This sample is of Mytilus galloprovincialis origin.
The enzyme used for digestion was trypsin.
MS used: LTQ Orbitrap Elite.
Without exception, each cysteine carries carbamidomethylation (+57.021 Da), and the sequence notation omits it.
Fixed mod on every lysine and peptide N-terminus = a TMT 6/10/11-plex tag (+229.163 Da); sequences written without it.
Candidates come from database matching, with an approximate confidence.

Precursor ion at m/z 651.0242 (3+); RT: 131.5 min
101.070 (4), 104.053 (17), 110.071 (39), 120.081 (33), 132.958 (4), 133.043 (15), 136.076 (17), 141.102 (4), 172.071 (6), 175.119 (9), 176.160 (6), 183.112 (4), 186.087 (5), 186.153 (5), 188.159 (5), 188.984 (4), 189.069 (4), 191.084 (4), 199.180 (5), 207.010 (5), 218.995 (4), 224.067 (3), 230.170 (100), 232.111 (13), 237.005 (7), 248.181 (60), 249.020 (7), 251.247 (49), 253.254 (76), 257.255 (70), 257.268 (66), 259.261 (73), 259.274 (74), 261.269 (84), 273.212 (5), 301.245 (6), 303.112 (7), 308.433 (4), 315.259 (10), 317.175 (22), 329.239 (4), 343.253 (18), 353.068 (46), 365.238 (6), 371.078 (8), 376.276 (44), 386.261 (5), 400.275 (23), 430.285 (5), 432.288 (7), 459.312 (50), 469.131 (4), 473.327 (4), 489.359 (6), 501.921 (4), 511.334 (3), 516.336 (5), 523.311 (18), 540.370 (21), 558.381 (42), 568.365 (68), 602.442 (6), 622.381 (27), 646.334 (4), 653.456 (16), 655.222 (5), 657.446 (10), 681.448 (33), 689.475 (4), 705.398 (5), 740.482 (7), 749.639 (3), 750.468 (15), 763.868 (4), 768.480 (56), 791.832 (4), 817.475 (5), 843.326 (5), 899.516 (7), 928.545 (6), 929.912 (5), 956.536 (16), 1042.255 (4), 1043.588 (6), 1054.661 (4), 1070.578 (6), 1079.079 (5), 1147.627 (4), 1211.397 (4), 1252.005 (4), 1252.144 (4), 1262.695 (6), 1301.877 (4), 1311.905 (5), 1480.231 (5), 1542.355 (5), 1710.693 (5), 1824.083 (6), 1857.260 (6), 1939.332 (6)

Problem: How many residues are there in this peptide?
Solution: The peptide is 14 residues long.

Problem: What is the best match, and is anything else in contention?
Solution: LGPALSMGNCVVM[Oxidation]K
Probability: 99%

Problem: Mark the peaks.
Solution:
- Imm-M, 104.053
- Imm-C(cam), 133.043
- intact tag, 230.170
- int MGN, 303.112
- a(1), 315.259
- b(1), 343.253
- y(1), 376.276
- b(2), 400.275
- y(2)-CH4SO, 459.312
- y(2), 523.311
- a(4), 540.370
- y(3)-CH4SO, 558.381
- b(4), 568.365
- y(3), 622.381
- a(5), 653.456
- y(4)-CH4SO, 657.446
- b(5), 681.448
- a(6), 740.482
- b(6)-H2O, 750.468
- b(6), 768.480
- y(5)-CH4SO, 817.475
- b(7), 899.516
- a(8), 928.545
- b(8), 956.536
- b(9), 1070.578

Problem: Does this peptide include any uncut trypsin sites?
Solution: Missed cleavages: none.

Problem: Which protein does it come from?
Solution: aldehyde dehydrogenase (NAD(+)) (MGAL_10B044664, A0A8B6CHV9), residues 49 to 62.

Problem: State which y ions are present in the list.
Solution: y1, y2 and y3.

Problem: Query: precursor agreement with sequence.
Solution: m/z (calc) = 651.0242; error = +0.1 ppm.